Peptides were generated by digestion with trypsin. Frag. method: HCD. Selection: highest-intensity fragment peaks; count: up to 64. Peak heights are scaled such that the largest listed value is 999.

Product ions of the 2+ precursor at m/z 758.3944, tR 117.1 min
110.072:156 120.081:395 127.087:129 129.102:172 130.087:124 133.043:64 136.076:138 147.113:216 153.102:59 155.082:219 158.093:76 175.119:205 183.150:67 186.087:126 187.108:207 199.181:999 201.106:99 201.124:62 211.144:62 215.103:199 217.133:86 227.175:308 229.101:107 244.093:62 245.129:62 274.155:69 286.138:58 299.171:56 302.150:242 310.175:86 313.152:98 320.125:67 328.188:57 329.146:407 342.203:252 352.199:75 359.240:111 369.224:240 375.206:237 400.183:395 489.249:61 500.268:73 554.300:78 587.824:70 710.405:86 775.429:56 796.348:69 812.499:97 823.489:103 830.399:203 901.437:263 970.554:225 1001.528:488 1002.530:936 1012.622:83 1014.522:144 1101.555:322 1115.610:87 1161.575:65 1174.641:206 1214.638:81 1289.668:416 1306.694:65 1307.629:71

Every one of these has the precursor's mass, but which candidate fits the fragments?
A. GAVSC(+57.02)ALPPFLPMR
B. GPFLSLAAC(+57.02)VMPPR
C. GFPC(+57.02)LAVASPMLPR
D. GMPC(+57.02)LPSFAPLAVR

Choice B, GPFLSLAAC(+57.02)VMPPR. Matched b and y ions by option: 2 for A, 10 for B, 3 for C and 1 for D.

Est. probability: 0.99
Ion assignments: Imm-F at 120.081 | a2 at 127.087 | Imm-C(cam) at 133.043 | b2 at 155.082 | y1-17 at 158.093 | y1 at 175.119 | a3 at 274.155 | b3 at 302.150 | y3-17 at 352.199 | y3 at 369.224 | y4 at 500.268 | y7 at 830.399 | y8 at 901.437 | y9 at 1014.522 | y10 at 1101.555 | y11 at 1214.638
Probably co-isolated: LLDVLSGHEGPVSGLC(+57.02)FNPMK (3+), giving y1 at 147.113 | b2 at 227.175 | b3 at 342.203 | y3 at 375.206 | y4 at 489.249 | y6 at 796.348